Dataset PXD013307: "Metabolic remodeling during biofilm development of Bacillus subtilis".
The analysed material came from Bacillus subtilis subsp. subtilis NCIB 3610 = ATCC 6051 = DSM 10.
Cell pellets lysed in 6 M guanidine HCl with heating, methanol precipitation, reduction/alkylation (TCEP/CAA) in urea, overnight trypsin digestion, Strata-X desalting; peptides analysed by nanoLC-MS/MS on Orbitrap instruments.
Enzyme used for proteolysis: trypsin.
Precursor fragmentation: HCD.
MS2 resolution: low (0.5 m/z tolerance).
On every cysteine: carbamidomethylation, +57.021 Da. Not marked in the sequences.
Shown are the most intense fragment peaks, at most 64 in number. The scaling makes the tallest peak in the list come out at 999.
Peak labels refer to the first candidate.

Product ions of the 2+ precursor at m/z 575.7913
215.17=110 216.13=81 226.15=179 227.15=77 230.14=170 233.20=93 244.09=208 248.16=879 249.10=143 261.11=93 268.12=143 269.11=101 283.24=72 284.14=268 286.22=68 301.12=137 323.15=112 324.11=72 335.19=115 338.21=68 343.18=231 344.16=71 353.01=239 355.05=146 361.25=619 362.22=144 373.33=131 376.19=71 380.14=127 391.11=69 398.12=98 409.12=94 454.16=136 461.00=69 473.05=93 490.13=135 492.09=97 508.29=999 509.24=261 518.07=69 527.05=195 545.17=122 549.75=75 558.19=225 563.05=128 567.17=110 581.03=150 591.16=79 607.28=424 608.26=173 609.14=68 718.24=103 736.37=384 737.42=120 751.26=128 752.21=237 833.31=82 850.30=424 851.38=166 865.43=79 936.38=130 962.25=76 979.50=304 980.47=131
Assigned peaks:
y2 +TK	248.16
y3 +L	361.25
y4 +F	508.29
y5 +V	607.28
y6 +E	736.37
y7 +N	850.30
y8 +E	979.50
b3 +GNE	301.12
y2-H2O	230.14
y3-H2O	343.18
b3-H2O	283.24
b3-NH3	284.14
b4-NH3	398.12
y3 13C	362.22
y4 13C	509.24
y5 13C	608.26
y6 13C	737.42
y7 13C	851.38
y8 13C	980.47
Sequences that fit:
1) GNENEVFLTK: near certain
Chemical formula: C50H79N13O18
Precursor mass error: +1.3 ppm
Share of listed intensity explained: 54%
Bond coverage: 7 of 9
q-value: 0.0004
Protein match: Serine protease Do-like HtrA (htrA, O34358)
Residues: 12-21
Measured neutral mass: 1149.568 Da
Order not shown by the fragments: G1-N2, T9-K10